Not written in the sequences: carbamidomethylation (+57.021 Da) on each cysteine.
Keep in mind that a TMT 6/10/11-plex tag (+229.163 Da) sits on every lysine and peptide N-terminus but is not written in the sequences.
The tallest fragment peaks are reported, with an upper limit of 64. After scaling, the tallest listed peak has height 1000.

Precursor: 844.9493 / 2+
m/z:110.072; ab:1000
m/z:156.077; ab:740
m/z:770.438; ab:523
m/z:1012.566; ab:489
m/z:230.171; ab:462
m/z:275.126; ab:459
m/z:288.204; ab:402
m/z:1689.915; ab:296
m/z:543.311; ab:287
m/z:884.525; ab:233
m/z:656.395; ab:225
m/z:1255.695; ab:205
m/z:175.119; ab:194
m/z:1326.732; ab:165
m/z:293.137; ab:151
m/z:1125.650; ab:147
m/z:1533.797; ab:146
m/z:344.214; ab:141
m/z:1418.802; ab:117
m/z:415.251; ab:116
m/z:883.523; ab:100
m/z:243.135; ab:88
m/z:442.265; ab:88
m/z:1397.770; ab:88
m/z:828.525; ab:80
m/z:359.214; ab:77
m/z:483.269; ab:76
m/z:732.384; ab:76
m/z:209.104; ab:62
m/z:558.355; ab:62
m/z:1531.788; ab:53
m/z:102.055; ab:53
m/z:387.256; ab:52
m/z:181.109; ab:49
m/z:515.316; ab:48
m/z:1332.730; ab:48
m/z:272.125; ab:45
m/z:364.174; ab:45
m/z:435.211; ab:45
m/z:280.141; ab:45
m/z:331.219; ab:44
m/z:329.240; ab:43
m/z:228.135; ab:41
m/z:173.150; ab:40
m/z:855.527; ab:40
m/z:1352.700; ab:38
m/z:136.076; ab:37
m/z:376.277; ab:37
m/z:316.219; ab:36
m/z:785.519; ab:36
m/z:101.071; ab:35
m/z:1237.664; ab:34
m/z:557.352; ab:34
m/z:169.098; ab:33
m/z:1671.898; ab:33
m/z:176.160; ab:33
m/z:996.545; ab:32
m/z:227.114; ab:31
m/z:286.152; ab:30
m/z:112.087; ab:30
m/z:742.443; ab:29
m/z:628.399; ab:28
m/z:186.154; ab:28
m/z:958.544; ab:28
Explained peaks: 156.08 -> y1 +H | 293.14 -> y2 +H | 364.17 -> y3 +A | 435.21 -> y4 +A | 344.21 -> b1 +N | 415.25 -> b2 +A | 543.31 -> b3 +Q | 656.40 -> b4 +L | 770.44 -> b5 +N | 883.52 -> b6 +I | 1012.57 -> b7 +E | 1125.65 -> b8 +L | 275.13 -> y2-H2O | 1237.66 -> b9-NH3 | 316.22 -> a1 | 387.26 -> a2 | 515.32 -> a3 | 628.40 -> a4 | 742.44 -> a5 | 855.53 -> a6 | 181.11 -> int AH-CO | 209.10 -> int AH | 228.14 -> int LN | 243.14 -> int IE | 272.13 -> int EAA | 280.14 -> int AAH | 101.07 -> imm(Q) | 102.06 -> imm(E) | 110.07 -> imm(H) | 230.17 -> intact tag
Proposed peptides: {"NAQLNIELEAAHH": "99%"}
Formula: C70[13C]4H118N21[15N]O23 | Theoretical neutral mass: 1687.8845 Da | Mass error: -0.3 ppm | Matched intensity: 65% | Cleavages seen: 12 of 12 | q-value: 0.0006 | Measured neutral mass: 1687.884 Da | Order not fixed by the main ion series: none

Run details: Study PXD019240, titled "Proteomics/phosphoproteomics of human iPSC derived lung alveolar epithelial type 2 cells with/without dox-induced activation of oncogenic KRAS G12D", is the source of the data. The sample was taken from Homo sapiens. Sample details: strain: iPSC line with NKX2-1 GFP and SFTPC tdTomato reporters; material: iPSC-derived alveolar epithelial type 2 cells; genotype: doxycycline-inducible KRAS G12D in AAVS1; extract: whole proteome; tmt mix: doxycycline vs vehicle. The sample was digested using trypsin. Measured on Q Exactive HF-X. These are deconvoluted peaks, so an ion of higher charge, the precursor included, can appear at its 1+ m/z.